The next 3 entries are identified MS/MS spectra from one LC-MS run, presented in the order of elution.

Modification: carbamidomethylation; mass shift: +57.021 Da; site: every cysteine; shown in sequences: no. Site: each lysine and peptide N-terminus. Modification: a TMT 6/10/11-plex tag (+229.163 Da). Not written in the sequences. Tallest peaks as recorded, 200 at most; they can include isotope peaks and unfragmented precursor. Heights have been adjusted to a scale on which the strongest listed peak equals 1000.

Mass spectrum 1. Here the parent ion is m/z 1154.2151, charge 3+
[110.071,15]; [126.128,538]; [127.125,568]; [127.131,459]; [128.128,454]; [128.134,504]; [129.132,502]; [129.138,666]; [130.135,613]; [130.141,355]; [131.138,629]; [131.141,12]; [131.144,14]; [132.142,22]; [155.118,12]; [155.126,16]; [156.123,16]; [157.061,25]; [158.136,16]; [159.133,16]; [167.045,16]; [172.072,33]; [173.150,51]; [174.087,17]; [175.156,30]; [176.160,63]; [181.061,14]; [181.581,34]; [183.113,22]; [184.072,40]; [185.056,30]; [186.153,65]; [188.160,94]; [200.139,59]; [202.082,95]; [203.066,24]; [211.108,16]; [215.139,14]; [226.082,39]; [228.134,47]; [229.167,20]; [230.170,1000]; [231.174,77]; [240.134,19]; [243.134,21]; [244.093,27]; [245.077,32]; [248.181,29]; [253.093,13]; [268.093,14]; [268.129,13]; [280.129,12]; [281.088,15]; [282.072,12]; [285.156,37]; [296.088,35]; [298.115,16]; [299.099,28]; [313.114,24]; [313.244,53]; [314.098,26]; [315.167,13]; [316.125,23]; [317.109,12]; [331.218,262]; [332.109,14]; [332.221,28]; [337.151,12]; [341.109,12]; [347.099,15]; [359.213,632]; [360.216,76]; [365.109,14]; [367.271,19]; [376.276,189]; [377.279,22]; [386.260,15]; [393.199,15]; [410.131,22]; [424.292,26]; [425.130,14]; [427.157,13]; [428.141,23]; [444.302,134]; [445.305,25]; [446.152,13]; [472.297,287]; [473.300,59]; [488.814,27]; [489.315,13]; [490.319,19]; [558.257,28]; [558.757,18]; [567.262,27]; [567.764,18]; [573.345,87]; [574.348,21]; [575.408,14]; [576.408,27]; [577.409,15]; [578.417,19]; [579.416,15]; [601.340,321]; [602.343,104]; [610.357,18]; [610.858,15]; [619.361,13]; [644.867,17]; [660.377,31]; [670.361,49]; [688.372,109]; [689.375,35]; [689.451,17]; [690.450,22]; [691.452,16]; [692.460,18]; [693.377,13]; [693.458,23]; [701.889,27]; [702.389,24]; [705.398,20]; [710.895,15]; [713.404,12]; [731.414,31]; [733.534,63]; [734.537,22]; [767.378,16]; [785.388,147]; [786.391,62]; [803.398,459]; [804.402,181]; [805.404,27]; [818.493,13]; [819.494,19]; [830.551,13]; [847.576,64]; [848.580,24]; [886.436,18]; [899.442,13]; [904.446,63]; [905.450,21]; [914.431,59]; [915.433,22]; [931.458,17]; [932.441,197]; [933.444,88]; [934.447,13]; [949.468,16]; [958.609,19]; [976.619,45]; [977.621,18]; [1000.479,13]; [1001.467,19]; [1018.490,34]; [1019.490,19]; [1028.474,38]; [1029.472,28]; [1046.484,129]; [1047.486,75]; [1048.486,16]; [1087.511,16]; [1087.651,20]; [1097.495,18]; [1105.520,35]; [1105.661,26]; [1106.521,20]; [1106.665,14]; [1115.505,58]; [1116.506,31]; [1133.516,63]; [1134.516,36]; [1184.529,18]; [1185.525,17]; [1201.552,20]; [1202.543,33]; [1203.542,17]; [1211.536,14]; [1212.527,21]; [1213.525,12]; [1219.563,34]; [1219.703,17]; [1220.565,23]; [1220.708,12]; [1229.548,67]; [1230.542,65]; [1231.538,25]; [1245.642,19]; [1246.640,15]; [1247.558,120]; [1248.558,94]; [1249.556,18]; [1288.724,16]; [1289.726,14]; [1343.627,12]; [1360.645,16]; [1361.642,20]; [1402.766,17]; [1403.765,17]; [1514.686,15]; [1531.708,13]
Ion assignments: 376.276 y(1) +K; 733.534 y(2) +K; 367.271 y(2)²⁺; 847.576 y(3) +N; 424.292 y(3)²⁺; 976.619 y(4) +E; 488.814 y(4)²⁺; 1105.661 y(5) +E; 1219.703 y(6) +N; 610.357 y(6)²⁺; 359.213 b(1) +E; 472.297 b(2) +I; 601.340 b(3) +E; 688.372 b(4) +S; 803.398 b(5) +D; 932.441 b(6) +E; 1046.484 b(7) +N; 1133.516 b(8) +S; 1247.558 b(9) +N; 1360.645 b(10) +I; 1531.708 b(12) +GN; 830.551 y(3)-NH3; 958.609 y(4)-H2O; 1087.651 y(5)-H2O; 1288.724 y(7)-H3PO4; 644.867 y(7)-H3PO4²⁺; 1402.766 y(8)-H3PO4; 701.889 y(8)-H3PO4²⁺; 670.361 b(4)-H2O; 785.388 b(5)-H2O; 914.431 b(6)-H2O; 1028.474 b(7)-H2O; 1115.505 b(8)-H2O; 1229.548 b(9)-H2O; 1343.627 b(10)-NH3; 1514.686 b(12)-NH3; 331.218 a(1); 444.302 a(2); 573.345 a(3); 660.377 a(4); 904.446 a(6); 1018.490 a(7); 1105.520 a(8); 1219.563 a(9); 172.072 internal-GN; 174.087 internal-NS-CO; 184.072 internal-NS-H2O; 185.056 internal-SD-H2O; 200.139 internal-NI-CO; 202.082 internal-NS; 203.066 internal-SD; 215.139 internal-IE-CO; 226.082 internal-EN-H2O; 228.134 internal-NI; 243.134 internal-IE; 244.093 internal-EN; 245.077 internal-DE; 285.156 internal-NIG; 298.115 internal-NSN-H2O; 299.099 internal-NSD-H2O; 314.098 internal-ESD-H2O; 315.167 internal-SNI; 316.125 internal-NSN; 317.109 internal-NSD; 332.109 internal-ESD; 446.152 internal-SDEN; 230.170 cleaved tag; 126.128 tag reporter; 127.125 tag reporter; 127.131 tag reporter; 128.128 tag reporter; 128.134 tag reporter; 129.132 tag reporter; 129.138 tag reporter; 130.135 tag reporter; 130.141 tag reporter; 131.138 tag reporter; 131.141 tag reporter; 131.144 tag reporter; 132.142 tag reporter iso1; 231.174 cleaved tag iso1; 332.221 a(1) iso1; 360.216 b(1) iso1; 377.279 y(1) iso1; 445.305 a(2) iso1; 473.300 b(2) iso1; 489.315 y(4)²⁺ iso1; 574.348 a(3) iso1; 602.343 b(3) iso1; 610.858 y(6)²⁺ iso1; 689.375 b(4) iso1; 702.389 y(8)-H3PO4²⁺ iso1; 734.537 y(2) iso1; 786.391 b(5)-H2O iso1; 804.402 b(5) iso1; 805.404 b(5) iso2; 848.580 y(3) iso1; 905.450 a(6) iso1; 915.433 b(6)-H2O iso1; 933.444 b(6) iso1; 934.447 b(6) iso2; 977.621 y(4) iso1; 1019.490 a(7) iso1; 1029.472 b(7)-H2O iso1; 1047.486 b(7) iso1; 1048.486 b(7) iso2; 1106.521 a(8) iso1; 1106.665 y(5) iso1; 1116.506 b(8)-H2O iso1; 1134.516 b(8) iso1; 1220.565 a(9) iso1; 1220.708 y(6) iso1; 1230.542 b(9)-H2O iso1; 1231.538 b(9)-H2O iso2; 1248.558 b(9) iso1; 1249.556 b(9) iso2; 1289.726 y(7)-H3PO4 iso1; 1361.642 b(10) iso1; 1403.765 y(8)-H3PO4 iso1
First choice: EIESDENSNIGNINSDNS[Phospho]NEENKK [0.99]

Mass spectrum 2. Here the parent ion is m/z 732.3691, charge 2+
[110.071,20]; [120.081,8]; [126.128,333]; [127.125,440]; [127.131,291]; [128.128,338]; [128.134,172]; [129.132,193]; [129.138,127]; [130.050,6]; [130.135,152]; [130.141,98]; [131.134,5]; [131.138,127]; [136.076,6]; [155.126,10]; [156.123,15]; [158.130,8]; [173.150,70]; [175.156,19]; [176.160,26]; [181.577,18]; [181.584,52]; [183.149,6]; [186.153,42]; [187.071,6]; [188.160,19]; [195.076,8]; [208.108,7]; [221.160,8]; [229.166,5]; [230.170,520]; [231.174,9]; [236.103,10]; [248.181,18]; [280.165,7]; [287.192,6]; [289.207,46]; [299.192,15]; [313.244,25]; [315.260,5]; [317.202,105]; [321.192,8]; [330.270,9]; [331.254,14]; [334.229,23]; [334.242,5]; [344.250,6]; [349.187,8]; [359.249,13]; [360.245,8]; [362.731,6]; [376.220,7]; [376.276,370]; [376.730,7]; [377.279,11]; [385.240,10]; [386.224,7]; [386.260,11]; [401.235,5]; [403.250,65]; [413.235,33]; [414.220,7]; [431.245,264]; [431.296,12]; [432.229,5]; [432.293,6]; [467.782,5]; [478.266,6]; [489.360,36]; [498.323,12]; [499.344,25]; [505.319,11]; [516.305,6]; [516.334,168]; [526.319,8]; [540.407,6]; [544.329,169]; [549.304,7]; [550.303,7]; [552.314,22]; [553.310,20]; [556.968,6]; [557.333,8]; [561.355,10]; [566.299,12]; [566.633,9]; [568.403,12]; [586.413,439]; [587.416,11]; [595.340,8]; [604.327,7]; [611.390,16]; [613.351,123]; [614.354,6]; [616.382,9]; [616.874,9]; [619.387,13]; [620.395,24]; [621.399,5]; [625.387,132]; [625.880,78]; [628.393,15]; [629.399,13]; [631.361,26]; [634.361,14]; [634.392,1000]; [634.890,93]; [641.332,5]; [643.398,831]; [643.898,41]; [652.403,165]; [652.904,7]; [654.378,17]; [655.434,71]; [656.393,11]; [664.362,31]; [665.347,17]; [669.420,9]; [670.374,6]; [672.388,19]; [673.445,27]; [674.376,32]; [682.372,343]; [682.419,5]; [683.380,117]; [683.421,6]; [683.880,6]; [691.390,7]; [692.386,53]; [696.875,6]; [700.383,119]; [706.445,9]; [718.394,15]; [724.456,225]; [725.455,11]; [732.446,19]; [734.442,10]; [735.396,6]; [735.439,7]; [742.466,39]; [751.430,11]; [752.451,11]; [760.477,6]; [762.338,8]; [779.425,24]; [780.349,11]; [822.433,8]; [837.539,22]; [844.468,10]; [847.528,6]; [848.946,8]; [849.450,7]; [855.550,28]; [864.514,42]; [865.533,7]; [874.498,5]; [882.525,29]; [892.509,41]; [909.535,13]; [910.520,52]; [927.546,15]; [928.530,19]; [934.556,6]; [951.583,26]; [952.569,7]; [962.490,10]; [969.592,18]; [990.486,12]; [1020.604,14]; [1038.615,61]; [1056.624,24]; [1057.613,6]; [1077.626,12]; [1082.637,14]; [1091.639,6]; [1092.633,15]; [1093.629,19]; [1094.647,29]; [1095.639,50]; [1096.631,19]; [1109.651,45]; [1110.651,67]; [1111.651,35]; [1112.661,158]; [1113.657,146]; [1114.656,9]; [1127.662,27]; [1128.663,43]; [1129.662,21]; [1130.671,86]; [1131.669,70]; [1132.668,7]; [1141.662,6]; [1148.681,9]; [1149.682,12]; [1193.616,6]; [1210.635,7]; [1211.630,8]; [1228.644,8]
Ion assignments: 376.276 y(1) +K; 489.360 y(2) +I; 586.413 y(3) +P; 317.202 b(1) +S; 431.245 b(2) +N; 544.329 b(3) +L; 359.249 y(1)-NH3; 568.403 y(3)-H2O; 655.434 y(4)-H3PO4; 735.396 y(4)-H2O; 822.433 y(5)-H3PO4; 413.235 b(2)-H2O; 414.220 b(2)-NH3; 526.319 b(3)-H2O; 613.351 b(4)-H3PO4; 780.349 b(5)-H3PO4; 990.486 b(7)-H3PO4; 289.207 a(1); 403.250 a(2); 516.334 a(3); 230.170 cleaved tag; 126.128 tag reporter; 127.125 tag reporter; 127.131 tag reporter; 128.128 tag reporter; 128.134 tag reporter; 129.132 tag reporter; 129.138 tag reporter; 130.135 tag reporter; 130.141 tag reporter; 131.134 tag reporter; 131.138 tag reporter; 231.174 cleaved tag iso1; 377.279 y(1) iso1; 587.416 y(3) iso1; 614.354 b(4)-H3PO4 iso1
First choice: SNLS[Phospho]S[Phospho]PIK [0.98]

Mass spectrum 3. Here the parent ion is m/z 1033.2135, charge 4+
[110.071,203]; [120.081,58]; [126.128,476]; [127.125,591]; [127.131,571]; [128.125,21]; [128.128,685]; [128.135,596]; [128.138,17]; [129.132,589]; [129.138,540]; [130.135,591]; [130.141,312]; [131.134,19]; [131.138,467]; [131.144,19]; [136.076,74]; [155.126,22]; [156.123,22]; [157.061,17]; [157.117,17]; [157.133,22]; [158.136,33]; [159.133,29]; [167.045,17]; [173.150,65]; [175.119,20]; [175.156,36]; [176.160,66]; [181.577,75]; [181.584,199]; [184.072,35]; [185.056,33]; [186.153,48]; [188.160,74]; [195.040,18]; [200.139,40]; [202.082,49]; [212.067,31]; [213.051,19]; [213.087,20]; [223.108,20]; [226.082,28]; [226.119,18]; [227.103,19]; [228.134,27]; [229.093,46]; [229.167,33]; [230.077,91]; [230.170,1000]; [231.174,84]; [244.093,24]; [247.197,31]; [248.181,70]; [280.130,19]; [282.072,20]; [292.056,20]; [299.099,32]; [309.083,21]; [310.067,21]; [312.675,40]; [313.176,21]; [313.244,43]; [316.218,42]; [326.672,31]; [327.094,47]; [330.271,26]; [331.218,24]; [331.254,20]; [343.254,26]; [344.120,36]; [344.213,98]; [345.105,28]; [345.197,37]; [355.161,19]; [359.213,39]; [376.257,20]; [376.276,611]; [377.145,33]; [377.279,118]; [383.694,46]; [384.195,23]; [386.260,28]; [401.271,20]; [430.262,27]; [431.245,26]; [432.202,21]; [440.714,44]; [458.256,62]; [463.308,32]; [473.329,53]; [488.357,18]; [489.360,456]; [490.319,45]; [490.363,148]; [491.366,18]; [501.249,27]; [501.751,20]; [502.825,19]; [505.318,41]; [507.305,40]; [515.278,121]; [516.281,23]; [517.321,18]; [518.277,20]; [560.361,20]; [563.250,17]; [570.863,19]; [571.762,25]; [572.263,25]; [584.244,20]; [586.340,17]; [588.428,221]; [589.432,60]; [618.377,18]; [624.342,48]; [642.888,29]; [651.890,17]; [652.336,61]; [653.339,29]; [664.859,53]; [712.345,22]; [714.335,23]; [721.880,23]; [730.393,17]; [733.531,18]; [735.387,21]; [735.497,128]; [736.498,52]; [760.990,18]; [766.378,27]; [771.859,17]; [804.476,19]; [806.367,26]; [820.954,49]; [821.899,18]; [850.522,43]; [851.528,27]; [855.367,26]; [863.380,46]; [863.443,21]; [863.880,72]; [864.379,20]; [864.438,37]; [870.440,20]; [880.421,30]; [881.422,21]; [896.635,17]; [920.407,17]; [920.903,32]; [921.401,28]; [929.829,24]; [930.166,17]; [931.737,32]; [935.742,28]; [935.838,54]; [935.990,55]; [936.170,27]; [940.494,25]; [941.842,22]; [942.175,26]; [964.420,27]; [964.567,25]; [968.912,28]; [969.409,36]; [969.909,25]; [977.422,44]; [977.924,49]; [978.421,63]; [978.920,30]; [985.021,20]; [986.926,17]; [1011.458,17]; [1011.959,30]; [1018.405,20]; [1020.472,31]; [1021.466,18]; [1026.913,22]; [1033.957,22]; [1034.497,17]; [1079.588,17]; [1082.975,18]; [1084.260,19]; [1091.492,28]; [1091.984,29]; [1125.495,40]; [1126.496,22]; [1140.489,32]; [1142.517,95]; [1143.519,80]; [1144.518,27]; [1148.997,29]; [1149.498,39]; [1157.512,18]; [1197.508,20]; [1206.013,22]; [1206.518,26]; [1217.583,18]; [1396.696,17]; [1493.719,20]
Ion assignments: 376.276 y(1) +K; 489.360 y(2) +L; 588.428 y(3) +V; 735.497 y(4) +F; 850.522 y(5) +D; 964.567 y(6) +N; 1079.588 y(7) +D; 344.213 b(1) +N; 458.256 b(2) +N; 515.278 b(3) +G; 652.336 b(4) +H; 326.672 b(4)²⁺; 766.378 b(5) +N; 383.694 b(5)²⁺; 880.421 b(6) +N; 440.714 b(6)²⁺; 1142.517 b(8) +FD; 571.762 b(8)²⁺; 714.335 b(10)²⁺ +ER; 432.202 b(6)-NH3²⁺; 1125.495 b(8)-NH3; 563.250 b(8)-NH3²⁺; 920.407 b(14)-H3PO4²⁺; 977.422 b(15)-H3PO4²⁺; 316.218 a(1); 430.262 a(2); 624.342 a(4); 344.120 internal-DNN; 345.105 internal-NDD; 377.145 internal-NFD; 110.071 imm H; 120.081 imm F; 230.170 cleaved tag; 126.128 tag reporter; 127.125 tag reporter; 127.131 tag reporter; 128.125 tag reporter; 128.128 tag reporter; 128.135 tag reporter; 128.138 tag reporter; 129.132 tag reporter; 129.138 tag reporter; 130.135 tag reporter; 130.141 tag reporter; 131.134 tag reporter; 131.138 tag reporter; 131.144 tag reporter; 231.174 cleaved tag iso1; 377.279 y(1) iso1; 384.195 b(5)²⁺ iso1; 490.363 y(2) iso1; 491.366 y(2) iso2; 516.281 b(3) iso1; 572.263 b(8)²⁺ iso1; 589.432 y(3) iso1; 653.339 b(4) iso1; 736.498 y(4) iso1; 851.528 y(5) iso1; 881.422 b(6) iso1; 920.903 b(14)-H3PO4²⁺ iso1; 921.401 b(14)-H3PO4²⁺ iso2; 977.924 b(15)-H3PO4²⁺ iso1; 978.421 b(15)-H3PO4²⁺ iso2; 978.920 b(15)-H3PO4²⁺ iso3; 1126.496 b(8)-NH3 iso1; 1143.519 b(8) iso1; 1144.518 b(8) iso2
First choice: NNGHNNFDERNS[Phospho]DNNINDNINSNDDNDFVLK [0.98]

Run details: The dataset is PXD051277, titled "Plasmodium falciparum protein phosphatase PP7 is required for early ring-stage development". Derived from Plasmodium falciparum 3D7. Conditions of this sample: strain: 3D7 DiCre PP7-HA:loxP; material: schizonts (saponin-lysed parasite pellet); medium: RPMI 1640 with Albumax II in human erythrocytes; extract: SMOAC phosphopeptide enrichment, basic reversed-phase fractionation; tmt channels: vehicle (DMSO) vs rapamycin-induced PP7 disruption, 5 each; fraction: fraction 4. Peptides were generated by digestion with trypsin. The measurements used Orbitrap Eclipse as the mass spectrometer and HCD for fragmentation.